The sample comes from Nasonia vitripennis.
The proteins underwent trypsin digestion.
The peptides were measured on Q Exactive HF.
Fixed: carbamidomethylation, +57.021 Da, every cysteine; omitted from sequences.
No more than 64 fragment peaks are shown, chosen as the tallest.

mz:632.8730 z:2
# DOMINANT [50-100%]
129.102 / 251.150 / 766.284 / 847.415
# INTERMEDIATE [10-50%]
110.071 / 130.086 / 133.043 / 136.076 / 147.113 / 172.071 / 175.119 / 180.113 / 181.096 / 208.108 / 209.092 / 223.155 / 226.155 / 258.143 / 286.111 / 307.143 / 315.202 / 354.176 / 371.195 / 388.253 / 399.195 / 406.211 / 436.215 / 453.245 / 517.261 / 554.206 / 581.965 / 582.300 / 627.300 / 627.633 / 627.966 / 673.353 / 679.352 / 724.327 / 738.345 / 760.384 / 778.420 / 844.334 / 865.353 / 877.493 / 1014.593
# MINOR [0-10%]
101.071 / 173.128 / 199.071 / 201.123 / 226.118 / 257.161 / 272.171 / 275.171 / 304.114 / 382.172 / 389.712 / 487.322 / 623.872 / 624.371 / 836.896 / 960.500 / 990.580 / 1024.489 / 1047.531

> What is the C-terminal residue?
Lysine (K)

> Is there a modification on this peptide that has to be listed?
None to report.

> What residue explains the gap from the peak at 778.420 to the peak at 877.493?
The gap comes to 99.073. The residue that fits is valine (V), residue mass 99.068.

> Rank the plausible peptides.
* HLTQQAVVLQK [99%]

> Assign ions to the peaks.
- 147.113: y1
- 275.171: y2
- 388.253: y3
- 487.322: y4
- 1014.593: y9
- 251.150: b2
- 679.352: b6
- 778.420: b7
- 389.712: b7^2+
- 877.493: b8
- 990.580: b9
- 129.102: y1-H2O
- 130.086: y1-NH3
- 257.161: y2-H2O
- 258.143: y2-NH3
- 223.155: a2
- 623.872: precursor-H2O^2+
- 101.071: imm Q
- 110.071: imm H
- 624.371: precursor-H2O^2+ isotope
Apparently also in the isolation window: ESSLSSGVSDPAK (2+, m/z 632.31): b3 304.114, y3 315.202, y5 517.261, y7 673.353, y8 760.384, y9 847.415, y10 960.500, y11 1047.531